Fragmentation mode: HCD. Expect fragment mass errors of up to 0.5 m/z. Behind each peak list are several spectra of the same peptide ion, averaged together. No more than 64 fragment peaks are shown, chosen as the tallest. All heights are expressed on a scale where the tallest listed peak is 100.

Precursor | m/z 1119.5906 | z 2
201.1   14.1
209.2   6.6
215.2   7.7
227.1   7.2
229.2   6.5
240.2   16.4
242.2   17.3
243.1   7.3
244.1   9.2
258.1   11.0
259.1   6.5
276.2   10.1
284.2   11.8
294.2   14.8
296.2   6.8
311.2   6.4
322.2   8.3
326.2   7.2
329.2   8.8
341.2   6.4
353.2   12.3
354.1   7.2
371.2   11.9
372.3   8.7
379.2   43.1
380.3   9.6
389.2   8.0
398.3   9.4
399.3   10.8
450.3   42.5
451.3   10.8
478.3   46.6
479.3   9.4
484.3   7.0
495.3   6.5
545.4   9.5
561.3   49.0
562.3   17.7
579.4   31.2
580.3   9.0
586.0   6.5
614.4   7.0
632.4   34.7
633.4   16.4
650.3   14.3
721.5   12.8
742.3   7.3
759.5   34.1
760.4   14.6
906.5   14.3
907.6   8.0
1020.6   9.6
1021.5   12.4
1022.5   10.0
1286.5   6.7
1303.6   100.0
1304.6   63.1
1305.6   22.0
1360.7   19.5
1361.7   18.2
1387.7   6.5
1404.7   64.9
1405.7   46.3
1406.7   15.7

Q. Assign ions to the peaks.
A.
y2 276.2
y3 389.2
y7 759.5
y8 906.5
y9 1020.6
y11 1303.6
y12 1404.7
b2 209.2
b3 322.2
b4 379.2
b5 478.3
b6 579.4
b7 650.3
b8 721.5
y3-H2O 371.2
y7-NH3 742.3
y11-NH3 1286.5
y12-NH3 1387.7
b6-H2O 561.3
b7-H2O 632.4
a3 294.2
a5 450.3
b4 isotope 380.3
b5 isotope 479.3
b6 isotope 580.3
y7 isotope 760.4
y8 isotope 907.6
y11 isotope 1304.6
y12 isotope 1405.7

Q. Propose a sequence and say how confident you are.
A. Q(pyro)PIGVTAAITPWNFPAAMITR - 0.99

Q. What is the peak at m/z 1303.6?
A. You are looking at y11 at m/z 1303.6, which corresponds to the last 11 residues (PWNFPAAMITR), charge 1+.